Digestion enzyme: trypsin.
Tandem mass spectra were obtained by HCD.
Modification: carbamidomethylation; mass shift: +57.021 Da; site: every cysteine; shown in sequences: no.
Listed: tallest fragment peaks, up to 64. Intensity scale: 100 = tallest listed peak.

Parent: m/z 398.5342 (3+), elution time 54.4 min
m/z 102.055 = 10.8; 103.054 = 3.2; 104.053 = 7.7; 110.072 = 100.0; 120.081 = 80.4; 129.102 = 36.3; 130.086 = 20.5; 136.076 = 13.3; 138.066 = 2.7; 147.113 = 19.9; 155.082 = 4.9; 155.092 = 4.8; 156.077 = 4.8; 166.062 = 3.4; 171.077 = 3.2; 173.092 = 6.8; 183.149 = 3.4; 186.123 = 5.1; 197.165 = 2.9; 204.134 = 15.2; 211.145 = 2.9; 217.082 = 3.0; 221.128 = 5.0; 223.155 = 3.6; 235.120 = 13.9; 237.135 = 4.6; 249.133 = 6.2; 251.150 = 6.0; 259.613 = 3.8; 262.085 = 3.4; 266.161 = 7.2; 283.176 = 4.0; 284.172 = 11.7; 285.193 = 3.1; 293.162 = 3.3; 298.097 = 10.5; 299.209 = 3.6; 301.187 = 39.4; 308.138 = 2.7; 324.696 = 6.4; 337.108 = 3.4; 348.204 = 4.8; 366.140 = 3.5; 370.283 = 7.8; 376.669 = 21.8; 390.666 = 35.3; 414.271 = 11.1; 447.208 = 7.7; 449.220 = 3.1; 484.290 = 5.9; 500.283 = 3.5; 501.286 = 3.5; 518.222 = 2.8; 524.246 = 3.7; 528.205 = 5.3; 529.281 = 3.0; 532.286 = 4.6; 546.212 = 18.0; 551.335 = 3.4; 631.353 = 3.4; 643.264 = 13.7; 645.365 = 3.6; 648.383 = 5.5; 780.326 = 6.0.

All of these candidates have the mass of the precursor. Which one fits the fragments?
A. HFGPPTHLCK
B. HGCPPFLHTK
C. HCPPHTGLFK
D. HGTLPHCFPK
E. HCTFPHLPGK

Selected: E, HCTFPHLPGK. Matched b and y ions per candidate: 2 for A, 3 for B, 5 for C, 2 for D and 14 for E.

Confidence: firm, 99%
Peak labels:
- imm. H, 110.072
- imm. F, 120.081
- y3, 301.187
- y1-H2O, 129.102
- b6²⁺, 390.666
- y1-NH3, 130.086
- y1, 147.113
- b4, 546.212
- y2, 204.134
- internal PH, 235.120
- b5, 643.264
- y4, 414.271
- b2, 298.097
- b7²⁺, 447.208
- y6²⁺, 324.696
- b6, 780.326
- internal HL, 251.150
- y6, 648.383
- b4-H2O, 528.205
- y2-H2O, 186.123
- internal PG, 155.082
- internal PHL, 348.204
- y3-H2O, 283.176
- b9²⁺, 524.246
- internal HL-CO, 223.155
- internal LP-CO, 183.149
- internal CT, 262.085
- y6-NH3, 631.353
- y5, 551.335
- internal LP, 211.145
- a4, 518.222